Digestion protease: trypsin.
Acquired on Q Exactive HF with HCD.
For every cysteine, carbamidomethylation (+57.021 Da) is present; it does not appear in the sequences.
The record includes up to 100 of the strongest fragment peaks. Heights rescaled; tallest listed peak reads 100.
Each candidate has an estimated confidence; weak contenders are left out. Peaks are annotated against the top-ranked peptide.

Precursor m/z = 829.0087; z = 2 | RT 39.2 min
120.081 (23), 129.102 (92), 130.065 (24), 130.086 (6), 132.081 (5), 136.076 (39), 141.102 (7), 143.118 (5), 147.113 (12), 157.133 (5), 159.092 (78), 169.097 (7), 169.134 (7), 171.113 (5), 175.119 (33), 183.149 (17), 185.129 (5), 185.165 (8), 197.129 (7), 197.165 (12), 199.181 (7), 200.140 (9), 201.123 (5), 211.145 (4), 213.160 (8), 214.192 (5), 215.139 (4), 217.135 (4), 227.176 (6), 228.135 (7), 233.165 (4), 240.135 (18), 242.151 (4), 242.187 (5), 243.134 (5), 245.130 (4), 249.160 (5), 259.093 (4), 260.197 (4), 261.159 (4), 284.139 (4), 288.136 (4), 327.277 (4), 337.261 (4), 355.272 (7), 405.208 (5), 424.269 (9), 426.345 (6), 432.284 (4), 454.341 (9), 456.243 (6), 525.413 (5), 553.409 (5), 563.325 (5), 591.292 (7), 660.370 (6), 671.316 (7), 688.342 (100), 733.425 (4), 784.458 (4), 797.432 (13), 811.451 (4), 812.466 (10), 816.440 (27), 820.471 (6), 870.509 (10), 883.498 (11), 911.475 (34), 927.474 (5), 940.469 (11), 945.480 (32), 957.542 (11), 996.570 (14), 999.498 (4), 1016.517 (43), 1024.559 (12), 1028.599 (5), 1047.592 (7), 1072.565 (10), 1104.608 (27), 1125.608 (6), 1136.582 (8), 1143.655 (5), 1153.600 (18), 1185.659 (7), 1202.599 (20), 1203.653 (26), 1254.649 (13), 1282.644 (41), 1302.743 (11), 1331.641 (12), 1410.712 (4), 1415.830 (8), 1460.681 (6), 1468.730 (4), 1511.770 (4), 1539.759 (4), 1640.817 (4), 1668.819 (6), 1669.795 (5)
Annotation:
y1-H2O: 129.102
y1-NH3: 130.086
y1: 147.113
a2: 214.192
b2: 242.187
y2: 260.197
a3: 327.277
b3-H2O: 337.261
b3: 355.272
a4: 426.345
y4: 432.284
b4: 454.341
a5: 525.413
b5: 553.409
y5: 563.325
y7: 733.425
y8: 820.471
y11: 1047.592
y12: 1104.608
y13-H2O: 1185.659
y14: 1302.743
y15: 1415.830
What it could be:
- KIIVVGGGLSGLMATIK (0.90)
PTMs: none | Molecular formula: C75H137N19O20S | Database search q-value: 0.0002 | Neutral mass: 1656.003 Da